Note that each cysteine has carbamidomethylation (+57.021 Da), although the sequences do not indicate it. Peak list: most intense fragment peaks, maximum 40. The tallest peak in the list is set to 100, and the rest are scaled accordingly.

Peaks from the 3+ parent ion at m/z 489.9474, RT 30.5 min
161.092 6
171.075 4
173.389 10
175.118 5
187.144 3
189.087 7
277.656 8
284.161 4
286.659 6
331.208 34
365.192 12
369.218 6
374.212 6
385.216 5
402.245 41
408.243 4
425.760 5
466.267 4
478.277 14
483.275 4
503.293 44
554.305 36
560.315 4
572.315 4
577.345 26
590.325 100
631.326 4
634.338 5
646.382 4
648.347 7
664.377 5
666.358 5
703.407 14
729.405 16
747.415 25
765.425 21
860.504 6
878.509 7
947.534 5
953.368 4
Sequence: LNHLVSTLSTAGVR
Certainty: 0.99
Competing matches: none
Mods: none | Share of listed intensity explained: 76% | Bond coverage: 10 of 13 | Protein match: Uncharacterized protein (FEAC_05030, A0A0D8FX19) | Organism: Ferrimicrobium acidiphilum | Precursor neutral mass: 1466.820 Da | Residues whose order the peaks leave open: L1-H3, G12-V13
Fragment annotation: 161.092 (int ST-CO) | 171.075 (int ST-H2O) | 175.118 (y1) | 189.087 (int ST) | 286.659 (y6-H2O++) | 331.208 (y3) | 365.192 (b3) | 374.212 (b7-H2O++) | 385.216 (y4-NH3) | 402.245 (y4) | 478.277 (b4) | 483.275 (b9++) | 503.293 (y5) | 560.315 (b5-NH3) | 572.315 (y6-H2O) | 577.345 (b5) | 590.325 (y6) | 664.377 (b6) | 703.407 (y7) | 747.415 (b7-H2O) | 765.425 (b7) | 860.504 (b8-H2O) | 878.509 (b8) | 947.534 (b9-H2O)

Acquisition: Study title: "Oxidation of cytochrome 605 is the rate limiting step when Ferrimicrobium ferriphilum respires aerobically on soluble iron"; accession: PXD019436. The biological source of the sample is Ferrimicrobium acidiphilum DSM 19497. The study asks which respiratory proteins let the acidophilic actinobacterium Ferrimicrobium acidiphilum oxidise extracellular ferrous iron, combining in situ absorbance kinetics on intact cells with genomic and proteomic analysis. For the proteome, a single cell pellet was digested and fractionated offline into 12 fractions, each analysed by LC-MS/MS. Sample conditions: run type: fraction series; strain: DSM 19497; material: cells; fraction: basic reverse phase fraction 03. Proteins were subjected to digestion with trypsin. These are HCD spectra acquired on Orbitrap Fusion.